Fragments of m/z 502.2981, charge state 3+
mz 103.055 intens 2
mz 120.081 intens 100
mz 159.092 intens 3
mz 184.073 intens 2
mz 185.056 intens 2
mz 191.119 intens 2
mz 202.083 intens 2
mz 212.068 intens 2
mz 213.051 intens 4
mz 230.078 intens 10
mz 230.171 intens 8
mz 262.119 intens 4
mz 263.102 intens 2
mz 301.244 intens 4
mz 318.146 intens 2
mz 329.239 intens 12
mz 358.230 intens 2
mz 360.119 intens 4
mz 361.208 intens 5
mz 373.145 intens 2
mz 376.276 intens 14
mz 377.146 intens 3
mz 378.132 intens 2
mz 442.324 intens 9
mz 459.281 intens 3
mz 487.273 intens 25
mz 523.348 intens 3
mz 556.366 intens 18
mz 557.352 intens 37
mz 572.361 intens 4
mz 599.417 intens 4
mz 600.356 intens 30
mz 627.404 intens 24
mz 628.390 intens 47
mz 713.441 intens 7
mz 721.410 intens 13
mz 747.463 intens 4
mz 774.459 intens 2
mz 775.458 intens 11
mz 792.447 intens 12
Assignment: (tmt)-GAEILADT(-h2o)FK(tmt)
Assignment confidence: 60%
Next best: (tmt)-GAEILAD(-h2o)TFK(tmt), 25%
Localization is not certain.
Taxon: Rattus norvegicus; Measured neutral mass: 1503.872 Da
Ion assignments for the first candidate: 120.081 -> F immonium; 230.171 -> cleaved tag; 358.230 -> b2; 361.208 -> y4++; 376.276 -> y1; 459.281 -> a3; 487.273 -> b3; 523.348 -> y2; 572.361 -> a4; 600.356 -> b4; 713.441 -> b5; 721.410 -> y4; 792.447 -> y5

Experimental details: Sample from Rattus norvegicus. Recorded for this sample: material: adenohypophysis; multiplexed conditions: negative control and GnRH (gonadorelin) treated. Protease used: trypsin. The instrument was Q Exactive HF, and the fragmentation method was HCD.